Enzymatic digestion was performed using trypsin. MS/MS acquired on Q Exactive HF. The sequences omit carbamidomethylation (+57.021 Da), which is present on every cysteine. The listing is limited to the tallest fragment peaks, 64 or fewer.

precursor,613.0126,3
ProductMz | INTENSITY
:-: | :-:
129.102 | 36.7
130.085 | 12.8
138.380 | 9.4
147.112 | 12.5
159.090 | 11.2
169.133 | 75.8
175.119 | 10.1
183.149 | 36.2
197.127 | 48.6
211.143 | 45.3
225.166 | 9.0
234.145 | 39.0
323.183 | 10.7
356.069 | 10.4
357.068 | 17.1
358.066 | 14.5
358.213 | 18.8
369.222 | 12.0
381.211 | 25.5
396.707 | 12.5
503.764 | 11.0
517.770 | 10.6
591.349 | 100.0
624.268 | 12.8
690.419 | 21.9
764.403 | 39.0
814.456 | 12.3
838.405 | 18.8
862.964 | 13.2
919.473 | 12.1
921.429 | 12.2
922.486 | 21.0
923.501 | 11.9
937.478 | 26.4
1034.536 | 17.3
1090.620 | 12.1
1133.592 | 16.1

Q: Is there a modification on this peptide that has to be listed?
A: No.

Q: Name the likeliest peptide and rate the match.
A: IPVVGGHSGETIVPLFSK, probability 99%

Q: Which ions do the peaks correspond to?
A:
129.102,y1-H2O
130.085,y1-NH3
147.112,y1
169.133,int(PV-CO)
183.149,a2
197.127,int(PV)
211.143,b2
234.145,y2
358.213,int(PLF)
381.211,y3
517.770,b11 2+
591.349,y5
690.419,y6
764.403,y15 2+
1034.536,b11
1090.620,y10